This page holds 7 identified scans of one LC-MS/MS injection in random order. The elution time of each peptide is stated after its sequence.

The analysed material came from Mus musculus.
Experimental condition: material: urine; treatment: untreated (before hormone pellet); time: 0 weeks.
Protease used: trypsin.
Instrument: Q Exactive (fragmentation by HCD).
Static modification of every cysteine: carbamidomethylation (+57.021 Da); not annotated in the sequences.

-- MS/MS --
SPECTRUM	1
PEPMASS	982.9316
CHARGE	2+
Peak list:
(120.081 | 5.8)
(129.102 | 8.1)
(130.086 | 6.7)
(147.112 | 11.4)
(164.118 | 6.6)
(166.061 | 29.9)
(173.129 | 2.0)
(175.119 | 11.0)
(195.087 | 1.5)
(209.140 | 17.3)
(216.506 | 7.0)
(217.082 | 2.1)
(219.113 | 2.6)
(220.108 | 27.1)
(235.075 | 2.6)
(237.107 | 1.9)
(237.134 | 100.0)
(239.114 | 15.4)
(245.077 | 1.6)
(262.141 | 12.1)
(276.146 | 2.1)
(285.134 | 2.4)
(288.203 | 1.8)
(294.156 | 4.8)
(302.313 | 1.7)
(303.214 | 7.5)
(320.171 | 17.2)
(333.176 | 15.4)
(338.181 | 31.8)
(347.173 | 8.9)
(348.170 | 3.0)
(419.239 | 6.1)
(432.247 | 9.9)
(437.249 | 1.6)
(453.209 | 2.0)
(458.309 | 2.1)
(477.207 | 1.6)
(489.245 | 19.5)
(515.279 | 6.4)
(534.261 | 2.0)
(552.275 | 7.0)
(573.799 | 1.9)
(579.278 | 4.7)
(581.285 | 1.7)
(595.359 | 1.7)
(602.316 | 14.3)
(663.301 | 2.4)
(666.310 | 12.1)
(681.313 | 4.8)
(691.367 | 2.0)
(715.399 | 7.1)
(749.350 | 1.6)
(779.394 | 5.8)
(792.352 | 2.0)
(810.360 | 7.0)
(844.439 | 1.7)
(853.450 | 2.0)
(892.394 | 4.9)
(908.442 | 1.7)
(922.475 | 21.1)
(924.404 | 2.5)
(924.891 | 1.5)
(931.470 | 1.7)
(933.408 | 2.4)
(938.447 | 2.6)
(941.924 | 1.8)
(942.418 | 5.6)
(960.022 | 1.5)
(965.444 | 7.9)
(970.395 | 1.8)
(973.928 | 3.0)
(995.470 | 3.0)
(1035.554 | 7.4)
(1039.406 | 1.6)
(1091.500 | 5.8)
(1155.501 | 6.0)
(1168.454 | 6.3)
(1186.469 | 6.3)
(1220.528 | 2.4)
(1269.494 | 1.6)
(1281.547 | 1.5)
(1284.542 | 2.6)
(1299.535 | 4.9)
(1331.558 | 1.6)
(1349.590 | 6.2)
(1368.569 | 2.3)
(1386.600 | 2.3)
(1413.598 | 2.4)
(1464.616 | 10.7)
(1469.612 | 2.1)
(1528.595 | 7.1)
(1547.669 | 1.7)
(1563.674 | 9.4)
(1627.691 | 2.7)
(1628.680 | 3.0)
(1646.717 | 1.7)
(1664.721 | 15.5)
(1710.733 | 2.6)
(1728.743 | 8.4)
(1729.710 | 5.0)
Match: VHTVDEECSELSM[Oxidation]VADK
Confidence: secure
Fragment ions: y1 147.112; y2 262.141; y3 333.176; y4 432.247; y5 579.278; y6 666.310; y7 779.394; y8 908.442; y9 995.470; y10 1155.501; y11 1284.542; y12 1413.598; y13 1528.595; y14 1627.691; y15 1728.743; y16²⁺ 933.408; b2 237.134; b3 338.181; b4 437.249; b5 552.275; b6 681.313; b7 810.360; b8 970.395; b10 1186.469; b11 1299.535; b12 1386.600; y1-H2O 129.102; y1-NH3 130.086; y5-CH4SO 515.279; y6-CH4SO 602.316; y7-CH4SO 715.399; y8-CH4SO 844.439; y9-CH4SO 931.470; y10-CH4SO 1091.500; y12-CH4SO 1349.590; y13-CH4SO 1464.616; y14-CH4SO 1563.674; y15-CH4SO 1664.721; y15-H2O 1710.733; y16-H2O²⁺ 924.404; y16-NH3²⁺ 924.891; b3-H2O 320.171; b4-H2O 419.239; b5-H2O 534.261; b6-H2O 663.301; b7-H2O 792.352; b9-H2O 1039.406; b10-H2O 1168.454; b11-H2O 1281.547; b12-H2O 1368.569; b13-CH4SO 1469.612; a2 209.140; precursor-H2O²⁺ 973.928; internal-SE 217.082; internal-SM[Oxidation] 235.075; internal-HT 239.114; internal-DE 245.077; internal-HTVD 453.209
Elution time: 47.2 minutes

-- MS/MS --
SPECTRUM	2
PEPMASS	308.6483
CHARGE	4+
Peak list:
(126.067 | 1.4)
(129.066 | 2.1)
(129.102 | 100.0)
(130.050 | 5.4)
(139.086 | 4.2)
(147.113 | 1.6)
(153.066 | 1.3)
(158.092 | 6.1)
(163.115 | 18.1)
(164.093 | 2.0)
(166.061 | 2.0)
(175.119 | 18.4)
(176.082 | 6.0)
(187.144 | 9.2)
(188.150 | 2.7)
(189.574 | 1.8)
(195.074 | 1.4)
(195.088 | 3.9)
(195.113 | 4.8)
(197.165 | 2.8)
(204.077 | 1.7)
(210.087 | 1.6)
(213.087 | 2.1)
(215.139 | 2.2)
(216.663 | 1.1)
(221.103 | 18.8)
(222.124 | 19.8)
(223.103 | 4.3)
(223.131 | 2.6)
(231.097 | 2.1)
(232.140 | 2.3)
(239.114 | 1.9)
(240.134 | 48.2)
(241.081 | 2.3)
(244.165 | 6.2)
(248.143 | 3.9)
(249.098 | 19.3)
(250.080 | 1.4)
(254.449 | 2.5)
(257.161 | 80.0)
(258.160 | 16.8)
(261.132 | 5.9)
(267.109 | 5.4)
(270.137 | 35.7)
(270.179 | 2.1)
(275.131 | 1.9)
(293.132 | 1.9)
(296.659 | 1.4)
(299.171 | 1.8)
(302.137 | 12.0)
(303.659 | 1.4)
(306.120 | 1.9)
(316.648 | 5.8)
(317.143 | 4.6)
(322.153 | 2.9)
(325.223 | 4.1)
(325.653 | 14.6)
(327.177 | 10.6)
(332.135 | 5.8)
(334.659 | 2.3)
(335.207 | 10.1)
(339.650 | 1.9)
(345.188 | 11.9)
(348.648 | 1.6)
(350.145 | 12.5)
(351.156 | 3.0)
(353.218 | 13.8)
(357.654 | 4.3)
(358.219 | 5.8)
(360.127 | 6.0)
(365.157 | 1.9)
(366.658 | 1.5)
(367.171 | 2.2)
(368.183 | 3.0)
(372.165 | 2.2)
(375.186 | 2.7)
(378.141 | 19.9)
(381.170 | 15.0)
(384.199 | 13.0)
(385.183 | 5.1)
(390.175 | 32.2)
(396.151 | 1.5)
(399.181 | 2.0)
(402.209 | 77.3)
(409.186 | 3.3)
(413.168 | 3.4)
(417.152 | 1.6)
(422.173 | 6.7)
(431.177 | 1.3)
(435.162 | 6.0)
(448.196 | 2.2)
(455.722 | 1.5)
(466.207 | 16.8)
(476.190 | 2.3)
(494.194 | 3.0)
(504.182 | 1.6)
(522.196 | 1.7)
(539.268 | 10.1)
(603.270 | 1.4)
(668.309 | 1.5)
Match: EKIEEHGSM[Oxidation]R
Confidence: secure
Fragment ions: y1 175.119; y2 322.153; y3 409.186; y4 466.207; y5 603.270; y5²⁺ 302.137; y6²⁺ 366.658; y7²⁺ 431.177; y9³⁺ 368.183; b7³⁺ 275.131; b8²⁺ 455.722; y1-NH3 158.092; y2-NH3²⁺ 153.066; y3-CH4SO 345.188; y4-CH4SO 402.209; y4-H2O 448.196; y5-CH4SO 539.268; y5-CH4SO²⁺ 270.137; y5-H2O²⁺ 293.132; y6-CH4SO 668.309; y6-CH4SO²⁺ 334.659; y6-H2O²⁺ 357.654; y7-CH4SO²⁺ 399.181; y7-H2O²⁺ 422.173; b2-H2O 240.134; b3-H2O 353.218
Elution time: 7.6 minutes

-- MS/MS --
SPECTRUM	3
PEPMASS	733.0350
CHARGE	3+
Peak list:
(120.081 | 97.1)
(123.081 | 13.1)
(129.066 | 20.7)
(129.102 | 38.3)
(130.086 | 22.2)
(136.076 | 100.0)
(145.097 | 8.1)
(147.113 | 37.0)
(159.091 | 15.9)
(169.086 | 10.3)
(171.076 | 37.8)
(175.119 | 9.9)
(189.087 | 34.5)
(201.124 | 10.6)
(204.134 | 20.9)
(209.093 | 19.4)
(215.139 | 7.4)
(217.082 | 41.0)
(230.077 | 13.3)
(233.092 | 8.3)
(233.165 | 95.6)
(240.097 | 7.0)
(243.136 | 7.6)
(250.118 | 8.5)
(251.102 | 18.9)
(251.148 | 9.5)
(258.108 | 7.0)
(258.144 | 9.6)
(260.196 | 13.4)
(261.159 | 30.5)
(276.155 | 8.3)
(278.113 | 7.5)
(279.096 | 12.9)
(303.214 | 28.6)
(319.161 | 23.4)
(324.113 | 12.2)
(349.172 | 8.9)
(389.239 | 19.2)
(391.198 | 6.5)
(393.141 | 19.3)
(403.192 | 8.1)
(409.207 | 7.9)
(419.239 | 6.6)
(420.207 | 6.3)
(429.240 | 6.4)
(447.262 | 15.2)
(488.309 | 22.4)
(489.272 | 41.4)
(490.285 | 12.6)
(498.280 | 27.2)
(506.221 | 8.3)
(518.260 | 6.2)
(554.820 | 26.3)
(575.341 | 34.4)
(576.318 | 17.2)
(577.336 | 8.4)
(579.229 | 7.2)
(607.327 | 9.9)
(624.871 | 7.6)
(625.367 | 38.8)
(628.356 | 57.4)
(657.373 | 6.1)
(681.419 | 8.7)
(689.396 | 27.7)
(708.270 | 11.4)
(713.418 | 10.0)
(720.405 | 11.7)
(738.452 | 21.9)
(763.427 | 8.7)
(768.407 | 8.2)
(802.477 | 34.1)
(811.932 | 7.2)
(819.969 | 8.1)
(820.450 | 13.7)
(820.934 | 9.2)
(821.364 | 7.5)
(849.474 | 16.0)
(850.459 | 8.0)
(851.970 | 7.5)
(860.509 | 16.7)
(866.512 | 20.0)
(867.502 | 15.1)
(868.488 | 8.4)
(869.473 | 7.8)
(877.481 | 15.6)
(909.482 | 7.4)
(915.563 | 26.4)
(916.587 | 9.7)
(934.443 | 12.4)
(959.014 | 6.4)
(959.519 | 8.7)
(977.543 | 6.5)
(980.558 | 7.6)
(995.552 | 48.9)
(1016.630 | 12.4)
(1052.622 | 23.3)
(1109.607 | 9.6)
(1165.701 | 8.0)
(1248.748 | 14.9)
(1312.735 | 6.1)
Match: TDYDNYIM[Oxidation]IHLINKKDGK
Confidence: secure
Fragment ions: y1 147.113; y2 204.134; y3 319.161; y6 689.396; y7 802.477; y8 915.563; y9 1052.622; y10 1165.701; y11 1312.735; y12²⁺ 713.418; y14²⁺ 851.970; y15²⁺ 909.482; b2 217.082; y1-H2O 129.102; y1-NH3 130.086; y11-CH4SO 1248.748; y12-CH4SO²⁺ 681.419; y14-CH4SO²⁺ 819.969; y15-CH4SO²⁺ 877.481; a2 189.087; internal-NYI 391.198; internal-YDN 393.141; internal-DNYI 506.221; immonium Y 136.076
Elution time: 59.8 minutes

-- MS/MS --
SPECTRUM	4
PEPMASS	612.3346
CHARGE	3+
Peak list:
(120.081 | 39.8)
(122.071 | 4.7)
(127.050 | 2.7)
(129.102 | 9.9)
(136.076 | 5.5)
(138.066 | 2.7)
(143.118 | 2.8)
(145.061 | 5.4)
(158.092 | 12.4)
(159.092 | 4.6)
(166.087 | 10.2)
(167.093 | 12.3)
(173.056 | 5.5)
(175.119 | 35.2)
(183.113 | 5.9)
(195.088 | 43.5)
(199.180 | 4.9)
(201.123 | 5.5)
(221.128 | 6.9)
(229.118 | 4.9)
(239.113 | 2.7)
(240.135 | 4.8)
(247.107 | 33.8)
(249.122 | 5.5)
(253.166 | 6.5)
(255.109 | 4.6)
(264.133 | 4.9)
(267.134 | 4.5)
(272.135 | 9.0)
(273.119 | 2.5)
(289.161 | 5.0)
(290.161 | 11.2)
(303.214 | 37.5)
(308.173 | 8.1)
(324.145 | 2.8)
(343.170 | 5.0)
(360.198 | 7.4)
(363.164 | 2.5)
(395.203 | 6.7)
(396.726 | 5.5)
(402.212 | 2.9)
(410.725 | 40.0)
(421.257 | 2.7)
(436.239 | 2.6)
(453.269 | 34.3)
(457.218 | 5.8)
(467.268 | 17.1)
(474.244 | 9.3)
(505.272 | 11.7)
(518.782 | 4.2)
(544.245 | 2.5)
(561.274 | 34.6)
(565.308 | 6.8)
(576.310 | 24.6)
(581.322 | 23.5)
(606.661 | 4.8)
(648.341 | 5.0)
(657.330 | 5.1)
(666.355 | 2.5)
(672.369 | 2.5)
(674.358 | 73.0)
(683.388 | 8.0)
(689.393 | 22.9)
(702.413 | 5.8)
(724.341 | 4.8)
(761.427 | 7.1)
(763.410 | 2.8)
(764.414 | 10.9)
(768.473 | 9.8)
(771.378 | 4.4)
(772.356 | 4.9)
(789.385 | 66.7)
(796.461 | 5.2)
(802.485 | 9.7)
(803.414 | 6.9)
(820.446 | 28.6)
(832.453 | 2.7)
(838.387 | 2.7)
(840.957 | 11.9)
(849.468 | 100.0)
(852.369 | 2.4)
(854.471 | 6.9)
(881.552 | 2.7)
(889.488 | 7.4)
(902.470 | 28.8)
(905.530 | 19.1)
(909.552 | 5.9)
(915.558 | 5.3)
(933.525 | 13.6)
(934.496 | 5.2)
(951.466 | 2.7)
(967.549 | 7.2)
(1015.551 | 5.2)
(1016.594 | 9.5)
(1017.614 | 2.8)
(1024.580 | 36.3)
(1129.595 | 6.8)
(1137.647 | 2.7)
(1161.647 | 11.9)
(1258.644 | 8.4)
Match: HGILRENIIDLSNANR
Confidence: secure
Fragment ions: y1 175.119; y2 289.161; y3 360.198; y4 474.244; y5 561.274; y6 674.358; y7 789.385; y8 902.470; y9 1015.551; y10 1129.595; y10²⁺ 565.308; y11 1258.644; y13²⁺ 764.414; y15²⁺ 849.468; b2 195.088; b3 308.173; b4 421.257; b7 820.446; b7²⁺ 410.725; b8 933.525; b8²⁺ 467.268; b10 1161.647; b10²⁺ 581.322; y1-NH3 158.092; y2-NH3 272.135; y3-NH3 343.170; y4-NH3 457.218; y5-NH3 544.245; y6-NH3 657.330; y7-H2O 771.378; y7-NH3 772.356; y15-NH3²⁺ 840.957; b3-H2O 290.161; b7-NH3 803.414; b7-NH3²⁺ 402.212; b12-H2O²⁺ 672.369; a2 167.093; a8 905.530; precursor-NH3³⁺ 606.661; internal-LS-H2O 183.113; internal-LS 201.123; internal-ID 229.118; internal-SNA-H2O 255.109; internal-SNA 273.119
Elution time: 59.4 minutes

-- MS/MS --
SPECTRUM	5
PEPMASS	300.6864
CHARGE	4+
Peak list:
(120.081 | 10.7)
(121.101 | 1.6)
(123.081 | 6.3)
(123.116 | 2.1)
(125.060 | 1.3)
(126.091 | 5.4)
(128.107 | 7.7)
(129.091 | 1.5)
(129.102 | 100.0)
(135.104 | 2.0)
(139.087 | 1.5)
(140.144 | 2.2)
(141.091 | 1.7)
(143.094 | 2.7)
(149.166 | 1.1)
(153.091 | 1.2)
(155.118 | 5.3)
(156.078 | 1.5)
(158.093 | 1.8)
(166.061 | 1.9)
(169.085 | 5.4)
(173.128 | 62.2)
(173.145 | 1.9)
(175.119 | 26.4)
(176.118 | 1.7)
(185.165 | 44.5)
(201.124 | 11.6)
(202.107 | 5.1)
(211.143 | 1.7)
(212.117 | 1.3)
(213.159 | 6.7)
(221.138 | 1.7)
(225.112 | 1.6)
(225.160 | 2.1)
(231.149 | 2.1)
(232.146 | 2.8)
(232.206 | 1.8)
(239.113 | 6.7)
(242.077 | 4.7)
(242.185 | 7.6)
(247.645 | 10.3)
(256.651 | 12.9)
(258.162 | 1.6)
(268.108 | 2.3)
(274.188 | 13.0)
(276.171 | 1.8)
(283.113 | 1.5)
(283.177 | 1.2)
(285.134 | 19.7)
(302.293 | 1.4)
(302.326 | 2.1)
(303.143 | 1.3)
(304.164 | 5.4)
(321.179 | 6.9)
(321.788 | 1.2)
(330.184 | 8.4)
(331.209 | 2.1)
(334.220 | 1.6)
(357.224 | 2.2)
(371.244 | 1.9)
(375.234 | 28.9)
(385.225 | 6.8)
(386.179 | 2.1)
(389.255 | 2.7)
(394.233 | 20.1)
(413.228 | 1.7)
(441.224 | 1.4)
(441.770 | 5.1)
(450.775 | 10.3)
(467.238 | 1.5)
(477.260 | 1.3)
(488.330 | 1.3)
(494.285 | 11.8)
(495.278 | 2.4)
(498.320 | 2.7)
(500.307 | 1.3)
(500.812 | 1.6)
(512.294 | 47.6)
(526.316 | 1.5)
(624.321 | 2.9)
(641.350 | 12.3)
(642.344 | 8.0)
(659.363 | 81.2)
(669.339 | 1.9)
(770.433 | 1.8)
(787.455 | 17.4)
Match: SLVLKFHTVR
Confidence: secure
Fragment ions: y1 175.119; y2 274.188; y3 375.234; y4 512.294; y4²⁺ 256.651; y5 659.363; y5²⁺ 330.184; y6 787.455; y6²⁺ 394.233; y7²⁺ 450.775; y8²⁺ 500.307; b2 201.124; y1-NH3 158.093; y3-H2O 357.224; y4-H2O 494.285; y4-H2O²⁺ 247.645; y5-H2O 641.350; y5-H2O²⁺ 321.179; y6-NH3 770.433; y6-H2O²⁺ 385.225; y7-H2O²⁺ 441.770; a2 173.128; internal-LV-CO 185.165; internal-LV 213.159; internal-HT 239.113; internal-LK 242.185; internal-KF 276.171; internal-FH 285.134; internal-LKF 389.255; internal-KFH 413.228; internal-LKFH 526.316; immonium F 120.081; y8²⁺ iso1 500.812
Elution time: 47.2 minutes

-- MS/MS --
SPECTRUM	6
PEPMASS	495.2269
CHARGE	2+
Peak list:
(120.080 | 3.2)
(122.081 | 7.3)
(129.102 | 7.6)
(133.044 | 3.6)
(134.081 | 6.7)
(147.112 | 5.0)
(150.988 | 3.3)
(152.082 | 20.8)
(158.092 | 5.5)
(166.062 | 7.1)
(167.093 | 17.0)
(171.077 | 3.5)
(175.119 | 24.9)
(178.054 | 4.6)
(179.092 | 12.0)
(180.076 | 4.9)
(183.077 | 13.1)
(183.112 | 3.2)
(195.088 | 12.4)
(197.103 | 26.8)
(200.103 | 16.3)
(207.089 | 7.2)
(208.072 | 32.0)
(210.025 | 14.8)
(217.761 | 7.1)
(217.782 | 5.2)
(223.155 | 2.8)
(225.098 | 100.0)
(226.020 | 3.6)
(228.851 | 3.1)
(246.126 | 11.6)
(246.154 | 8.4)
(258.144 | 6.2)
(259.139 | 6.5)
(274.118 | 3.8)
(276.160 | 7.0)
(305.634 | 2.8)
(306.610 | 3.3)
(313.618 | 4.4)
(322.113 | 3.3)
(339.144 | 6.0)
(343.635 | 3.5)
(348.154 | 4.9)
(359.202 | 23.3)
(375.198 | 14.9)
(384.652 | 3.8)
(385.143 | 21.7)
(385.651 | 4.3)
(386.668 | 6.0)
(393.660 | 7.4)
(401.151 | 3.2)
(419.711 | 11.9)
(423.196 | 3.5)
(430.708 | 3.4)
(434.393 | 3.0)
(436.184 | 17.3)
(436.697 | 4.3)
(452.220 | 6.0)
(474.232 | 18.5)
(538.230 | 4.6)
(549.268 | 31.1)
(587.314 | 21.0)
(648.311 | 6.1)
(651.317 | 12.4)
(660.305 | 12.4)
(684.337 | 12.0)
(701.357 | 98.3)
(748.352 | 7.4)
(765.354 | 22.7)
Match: SHNLDM[Oxidation]TR
Confidence: secure
Fragment ions: y1 175.119; y3 423.196; y4 538.230; y5 651.317; y6 765.354; b2 225.098; b3 339.144; b4 452.220; y1-NH3 158.092; y2-NH3 259.139; y3-CH4SO 359.202; y4-CH4SO 474.232; y5-CH4SO 587.314; y6-CH4SO 701.357; b2-H2O 207.089; b3-NH3 322.113; a2 197.103
Elution time: 10.1 minutes

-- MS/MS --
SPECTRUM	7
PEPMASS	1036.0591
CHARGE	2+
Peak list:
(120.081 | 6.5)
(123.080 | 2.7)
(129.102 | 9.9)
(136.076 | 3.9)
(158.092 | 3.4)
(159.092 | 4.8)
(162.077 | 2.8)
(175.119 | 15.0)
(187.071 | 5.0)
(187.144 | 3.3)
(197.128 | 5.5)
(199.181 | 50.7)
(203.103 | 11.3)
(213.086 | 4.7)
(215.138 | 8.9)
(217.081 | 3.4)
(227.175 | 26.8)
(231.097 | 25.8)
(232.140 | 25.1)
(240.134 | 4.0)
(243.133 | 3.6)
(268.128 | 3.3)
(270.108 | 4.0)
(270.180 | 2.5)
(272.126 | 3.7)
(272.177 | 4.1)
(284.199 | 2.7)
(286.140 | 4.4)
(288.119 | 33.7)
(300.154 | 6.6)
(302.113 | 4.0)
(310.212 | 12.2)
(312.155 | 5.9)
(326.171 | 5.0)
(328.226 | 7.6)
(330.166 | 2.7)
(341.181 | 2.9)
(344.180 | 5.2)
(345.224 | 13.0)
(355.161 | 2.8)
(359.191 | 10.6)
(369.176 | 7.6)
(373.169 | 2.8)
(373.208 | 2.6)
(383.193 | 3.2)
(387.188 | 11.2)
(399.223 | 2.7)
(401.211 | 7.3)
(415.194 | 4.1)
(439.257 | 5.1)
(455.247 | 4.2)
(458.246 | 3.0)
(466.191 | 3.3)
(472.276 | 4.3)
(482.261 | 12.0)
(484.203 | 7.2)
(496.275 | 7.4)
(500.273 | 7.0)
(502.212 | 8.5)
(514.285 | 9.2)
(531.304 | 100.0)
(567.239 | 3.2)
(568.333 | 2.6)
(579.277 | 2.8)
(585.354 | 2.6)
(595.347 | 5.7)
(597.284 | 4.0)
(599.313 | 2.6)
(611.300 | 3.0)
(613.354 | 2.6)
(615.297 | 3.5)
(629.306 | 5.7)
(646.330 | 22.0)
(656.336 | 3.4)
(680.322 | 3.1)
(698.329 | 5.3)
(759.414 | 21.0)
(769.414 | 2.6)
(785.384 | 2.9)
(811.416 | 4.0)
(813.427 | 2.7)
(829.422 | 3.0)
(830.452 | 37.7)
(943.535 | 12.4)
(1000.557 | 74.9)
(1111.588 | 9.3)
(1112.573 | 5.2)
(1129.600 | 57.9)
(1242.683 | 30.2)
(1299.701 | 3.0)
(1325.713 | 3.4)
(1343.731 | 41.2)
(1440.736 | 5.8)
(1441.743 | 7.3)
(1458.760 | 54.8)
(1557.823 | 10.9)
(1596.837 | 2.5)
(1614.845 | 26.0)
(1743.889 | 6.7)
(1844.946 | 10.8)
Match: LITEGVDTLEGLALDWIGR
Confidence: secure
Fragment ions: y1 175.119; y2 232.140; y3 345.224; y4 531.304; y5 646.330; y6 759.414; y7 830.452; y8 943.535; y9 1000.557; y10 1129.600; y11 1242.683; y12 1343.731; y13 1458.760; y14 1557.823; y15 1614.845; y16 1743.889; y17 1844.946; b2 227.175; b3 328.226; b5 514.285; b6 613.354; b8 829.422; y1-NH3 158.092; y5-NH3 629.306; y7-NH3 813.427; y10-H2O 1111.588; y10-NH3 1112.573; y12-H2O 1325.713; y13-H2O 1440.736; y13-NH3 1441.743; y15-H2O 1596.837; b3-H2O 310.212; b4-H2O 439.257; b5-H2O 496.275; b6-H2O 595.347; b8-H2O 811.416; a2 199.181; internal-EG 187.071; internal-IT-CO 187.144; internal-IT-H2O 197.128; internal-TE-CO 203.103; internal-TE-H2O 213.086; internal-IT 215.138; internal-DT 217.081; internal-TE 231.097; internal-LE 243.133; internal-EGV-H2O 268.128; internal-TEG-H2O 270.108; internal-GVD 272.126; internal-EGV 286.140; internal-TEG 288.119; internal-LEG 300.154; internal-DW 302.113; internal-DTL-H2O 312.155; internal-ITE-H2O 326.171; internal-DTL 330.166; internal-ITE 344.180; internal-GVDT 373.169; internal-TEGV 387.188; internal-LDW 415.194; immonium W 159.092
Elution time: 96.2 minutes